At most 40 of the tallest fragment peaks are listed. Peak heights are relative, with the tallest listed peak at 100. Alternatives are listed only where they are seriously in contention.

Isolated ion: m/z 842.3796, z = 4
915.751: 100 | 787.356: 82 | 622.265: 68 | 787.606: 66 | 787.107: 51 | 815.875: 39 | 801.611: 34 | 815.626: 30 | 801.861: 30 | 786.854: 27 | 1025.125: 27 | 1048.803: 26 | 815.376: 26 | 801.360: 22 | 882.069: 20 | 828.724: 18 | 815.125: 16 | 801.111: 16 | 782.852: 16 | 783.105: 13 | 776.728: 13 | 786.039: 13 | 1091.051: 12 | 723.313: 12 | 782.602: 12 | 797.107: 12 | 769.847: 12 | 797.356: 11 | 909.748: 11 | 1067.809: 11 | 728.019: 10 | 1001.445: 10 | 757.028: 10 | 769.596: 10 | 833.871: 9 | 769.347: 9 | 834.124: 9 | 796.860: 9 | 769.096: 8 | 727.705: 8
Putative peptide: SRYGGELC[+57.0215]TKC[+57.0215]PAGTVASKTGSSQC[+57.0215]TPC[+57.0215]AAGF [very likely, 90%]
Monoisotopic mass: 3365.4897 Da | Error: -0.1 ppm | Backbone bonds with an ion: 12 of 31
Assigned peaks: 622.265 is y6+; 723.313 is y7+; 815.376 is y24+++; 769.347 is b14++; 728.019 is b21+++; 757.028 is b22+++; 786.039 is b23+++; 828.724 is b24+++; 882.069 is b25+++; 915.751 is b26+++; 1001.445 is b28+++; 1025.125 is b29+++; 1048.803 is b30+++; 1067.809 is b31+++; 769.847 is b14++ isotope

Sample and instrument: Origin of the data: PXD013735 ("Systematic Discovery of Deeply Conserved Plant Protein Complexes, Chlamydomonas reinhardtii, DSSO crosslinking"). The origin of the sample is Chlamydomonas reinhardtii. Cleavage enzyme: chymotrypsin. Mass spectrometer: Orbitrap Fusion Lumos. Fragmentation method: CID.